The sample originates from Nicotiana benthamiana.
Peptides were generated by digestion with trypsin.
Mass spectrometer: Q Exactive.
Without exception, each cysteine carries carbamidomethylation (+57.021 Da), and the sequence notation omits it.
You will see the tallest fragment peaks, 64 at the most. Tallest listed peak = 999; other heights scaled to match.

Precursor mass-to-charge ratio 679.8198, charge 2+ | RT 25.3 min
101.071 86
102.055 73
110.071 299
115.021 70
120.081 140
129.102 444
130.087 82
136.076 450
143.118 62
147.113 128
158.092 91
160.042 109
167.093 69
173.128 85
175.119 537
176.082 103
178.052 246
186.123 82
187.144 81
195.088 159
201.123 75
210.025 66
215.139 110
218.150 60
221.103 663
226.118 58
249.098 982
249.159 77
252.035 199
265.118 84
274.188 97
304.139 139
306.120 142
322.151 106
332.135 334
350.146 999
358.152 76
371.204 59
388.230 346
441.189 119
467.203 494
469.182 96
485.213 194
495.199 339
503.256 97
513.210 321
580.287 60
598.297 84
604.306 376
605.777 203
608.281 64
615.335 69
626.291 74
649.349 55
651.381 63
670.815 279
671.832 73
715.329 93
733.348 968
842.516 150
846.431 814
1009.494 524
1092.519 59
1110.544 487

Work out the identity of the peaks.
175.119 (y1 +R); 274.188 (y2 +V); 388.230 (y3 +N); 503.256 (y4 +D); 604.306 (y5 +T); 733.348 (y6 +E); 846.431 (y7 +I); 1009.494 (y8 +Y); 1110.544 (y9 +T); 249.098 (b2 +[Gln->pyro-Glu]-QH); 350.146 (b3 +T); 513.210 (b4 +Y); 626.291 (b5 +I); 158.092 (y1-NH3); 371.204 (y3-NH3); 715.329 (y6-H2O); 332.135 (b3-H2O); 495.199 (b4-H2O); 608.281 (b5-H2O); 221.103 (a2); 322.151 (a3); 485.213 (a4); 598.297 (a5); 670.815 (p-H2O++); 265.118 (internal-TY); 101.071 (imm Q); 102.055 (imm E); 110.071 (imm H); 136.076 (imm Y)

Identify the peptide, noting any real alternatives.
[Gln->pyro-Glu]-QHTYIETDNVR
ID confidence: confident